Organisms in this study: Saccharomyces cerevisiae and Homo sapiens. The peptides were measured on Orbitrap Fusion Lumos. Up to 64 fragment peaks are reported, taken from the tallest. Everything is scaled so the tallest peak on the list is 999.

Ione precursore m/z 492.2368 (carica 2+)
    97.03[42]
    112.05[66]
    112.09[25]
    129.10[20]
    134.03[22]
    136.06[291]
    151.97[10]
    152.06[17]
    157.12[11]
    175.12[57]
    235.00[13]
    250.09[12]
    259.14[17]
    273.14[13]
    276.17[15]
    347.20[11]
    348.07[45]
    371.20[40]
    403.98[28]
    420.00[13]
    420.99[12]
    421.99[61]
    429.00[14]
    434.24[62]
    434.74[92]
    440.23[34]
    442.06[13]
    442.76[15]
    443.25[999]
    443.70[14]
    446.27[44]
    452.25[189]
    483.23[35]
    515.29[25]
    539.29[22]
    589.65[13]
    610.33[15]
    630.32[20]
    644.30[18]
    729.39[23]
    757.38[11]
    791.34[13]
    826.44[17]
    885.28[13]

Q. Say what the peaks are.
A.
m/z 112.09: imm(R-NH3)
m/z 175.12: y1
m/z 259.14: y2-NH3
m/z 276.17: y2
m/z 347.20: y3
m/z 371.20: b3
m/z 440.23: b4-H3PO4
m/z 443.25: precursor-H3PO4²⁺
m/z 446.27: y4
m/z 483.23: precursor-H2O²⁺
m/z 515.29: y5-H3PO4
m/z 539.29: b5-H3PO4
m/z 610.33: b6-H3PO4
m/z 630.32: y6-H3PO4
m/z 729.39: y7-H3PO4
m/z 791.34: b7-H2O

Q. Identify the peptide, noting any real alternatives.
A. RVDS[Phospho]VATR - high, 99%

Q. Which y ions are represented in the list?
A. y1, y2, y3 and y4.

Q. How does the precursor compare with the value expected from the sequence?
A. The calculated m/z equals 492.2371; accordingly, the error equals -0.7 ppm.